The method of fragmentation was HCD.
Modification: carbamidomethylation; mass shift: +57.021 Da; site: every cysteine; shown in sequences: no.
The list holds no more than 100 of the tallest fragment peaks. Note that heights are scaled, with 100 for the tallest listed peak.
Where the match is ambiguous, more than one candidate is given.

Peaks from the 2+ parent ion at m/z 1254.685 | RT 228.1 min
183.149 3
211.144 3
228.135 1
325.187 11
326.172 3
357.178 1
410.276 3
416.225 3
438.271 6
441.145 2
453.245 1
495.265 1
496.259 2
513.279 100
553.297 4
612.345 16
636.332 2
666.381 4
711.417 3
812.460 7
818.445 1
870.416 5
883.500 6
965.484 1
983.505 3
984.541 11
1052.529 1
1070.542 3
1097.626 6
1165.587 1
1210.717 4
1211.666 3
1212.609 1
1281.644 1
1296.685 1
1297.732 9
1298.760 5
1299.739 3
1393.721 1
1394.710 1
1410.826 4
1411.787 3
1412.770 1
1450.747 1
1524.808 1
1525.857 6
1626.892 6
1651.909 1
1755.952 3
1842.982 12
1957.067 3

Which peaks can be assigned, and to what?
416.225: y4, 513.279: y5, 612.345: y6, 711.417: y7, 812.460: y8, 883.500: y9, 984.541: y10, 1097.626: y11, 1210.717: y12, 1297.732: y13, 1410.826: y14, 1525.857: y15, 1626.892: y16, 1755.952: y17, 1842.982: y18, 326.172: b3, 553.297: b5, 666.381: b6, 983.505: b9, 1524.808: b14, 495.265: y5-H2O, 496.259: y5-NH3, 965.484: b9-H2O, 1393.721: b13-H2O, 1394.710: b13-NH3, 183.149: int. IP-CO, 211.144: int. IP, 228.135: int. IN, 325.187: int. PIN, 438.271: int. IPIN

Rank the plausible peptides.
1. DIPINISETDLSLLTATVVPPSGR	99%

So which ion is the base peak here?
The signal at m/z 513.279 corresponds to y5, namely the last 5 residues (PPSGR), charge 1+.